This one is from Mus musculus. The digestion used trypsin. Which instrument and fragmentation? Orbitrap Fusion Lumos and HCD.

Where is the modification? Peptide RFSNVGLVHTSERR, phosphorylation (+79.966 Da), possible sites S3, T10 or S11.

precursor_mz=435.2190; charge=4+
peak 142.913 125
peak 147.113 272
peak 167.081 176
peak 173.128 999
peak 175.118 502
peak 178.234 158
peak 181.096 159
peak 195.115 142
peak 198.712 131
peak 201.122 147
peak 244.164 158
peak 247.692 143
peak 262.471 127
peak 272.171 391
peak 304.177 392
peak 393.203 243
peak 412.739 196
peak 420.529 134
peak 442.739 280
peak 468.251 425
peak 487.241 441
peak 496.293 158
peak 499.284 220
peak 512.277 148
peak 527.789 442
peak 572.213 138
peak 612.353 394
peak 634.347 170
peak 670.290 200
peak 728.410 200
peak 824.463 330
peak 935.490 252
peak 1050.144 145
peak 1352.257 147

Checked against y6²⁺ at 393.203, y7²⁺ at 442.739 and y9²⁺ at 527.789: S3 fits, no fit for T10. A fit to y6²⁺ at 393.203, y7²⁺ at 442.739 and y9²⁺ at 527.789 is obtained with S3 and not with S11. The modified residue is S3: RFS(ph)NVGLVHTSERR.

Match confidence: almost certain
Interpreted peaks:
y1 175.118
y6³⁺ 262.471
b2 304.177
y6²⁺ 393.203
y7²⁺ 442.739
b4-H3PO4 487.241
y8²⁺ 499.284
y9²⁺ 527.789
y11²⁺ 634.347